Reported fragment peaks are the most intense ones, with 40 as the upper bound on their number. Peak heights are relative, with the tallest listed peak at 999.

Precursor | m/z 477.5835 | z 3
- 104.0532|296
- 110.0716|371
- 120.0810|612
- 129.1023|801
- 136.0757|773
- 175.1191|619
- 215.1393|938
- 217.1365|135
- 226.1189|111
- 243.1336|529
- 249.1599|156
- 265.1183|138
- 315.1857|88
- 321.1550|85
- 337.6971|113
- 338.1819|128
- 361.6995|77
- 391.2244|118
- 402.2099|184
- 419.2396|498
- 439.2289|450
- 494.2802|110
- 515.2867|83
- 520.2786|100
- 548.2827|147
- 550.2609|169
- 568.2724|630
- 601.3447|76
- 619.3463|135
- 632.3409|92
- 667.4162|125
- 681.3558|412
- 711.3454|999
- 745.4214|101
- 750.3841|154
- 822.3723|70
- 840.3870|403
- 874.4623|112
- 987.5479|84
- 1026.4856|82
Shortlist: {"LYKDVMLETYR": "secure"}
Monoisotopic mass: 1429.7275 Da | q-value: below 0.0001 | Measured neutral mass: 1429.729 Da | Order taken from the database: L1-K3
Interpreted peaks:
- imm(M), 104.0532
- imm(Y), 136.0757
- y1, 175.1191
- a2, 249.1599
- y2-17, 321.1550
- y2, 338.1819
- y3, 439.2289
- b4, 520.2786
- y4-18, 550.2609
- y4, 568.2724
- b5, 619.3463
- y5, 681.3558
- b6, 750.3841
- y8, 1026.4856

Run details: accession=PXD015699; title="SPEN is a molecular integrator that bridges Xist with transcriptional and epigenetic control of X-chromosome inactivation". Species: Mus musculus. Recorded for this sample: material: nuclear extract; extract: GFP-trap immunoprecipitate. The digestion used trypsin. Fragmentation was carried out by HCD, with Q Exactive HF-X as the instrument.